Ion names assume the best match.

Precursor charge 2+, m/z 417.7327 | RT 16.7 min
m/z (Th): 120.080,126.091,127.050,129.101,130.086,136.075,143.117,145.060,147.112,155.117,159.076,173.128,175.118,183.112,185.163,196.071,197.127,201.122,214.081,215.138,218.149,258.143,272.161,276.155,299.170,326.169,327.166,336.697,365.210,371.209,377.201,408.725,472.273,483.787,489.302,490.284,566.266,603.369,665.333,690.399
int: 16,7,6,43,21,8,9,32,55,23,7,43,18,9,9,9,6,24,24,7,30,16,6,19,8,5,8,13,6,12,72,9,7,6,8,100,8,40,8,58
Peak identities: 147.112 -> y1; 276.155 -> y2; 377.201 -> y3; 490.284 -> y4; 603.369 -> y5; 690.399 -> y6; 145.060 -> b2; 129.101 -> y1-H2O; 130.086 -> y1-NH3; 258.143 -> y2-H2O; 472.273 -> y4-H2O; 336.697 -> y6-H2O²⁺; 127.050 -> b2-H2O; 214.081 -> b3-H2O; 327.166 -> b4-H2O; 408.725 -> prec-H2O²⁺; 173.128 -> internal SL-CO; 183.112 -> internal SL-H2O; 197.127 -> internal IT-H2O; 201.122 -> internal SL; 215.138 -> internal IT
First choice: GSSLITEK
Est. probability: 0.99
Mods: none | Calculated mass: 833.4494 Da | Error: +1.7 ppm | Matched intensity: 75% | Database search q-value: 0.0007 | Protein's organism: Caenorhabditis elegans | Residues the ladder does not order: G1-S2

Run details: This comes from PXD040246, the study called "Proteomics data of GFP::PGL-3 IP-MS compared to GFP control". The sample was prepared from Caenorhabditis elegans. Sample conditions: material: embryos; treatment: heat stress (26 °C); extract: GFP-Trap immunoprecipitation. enzyme=trypsin. How were the spectra acquired? On Orbitrap Exploris 480, using HCD.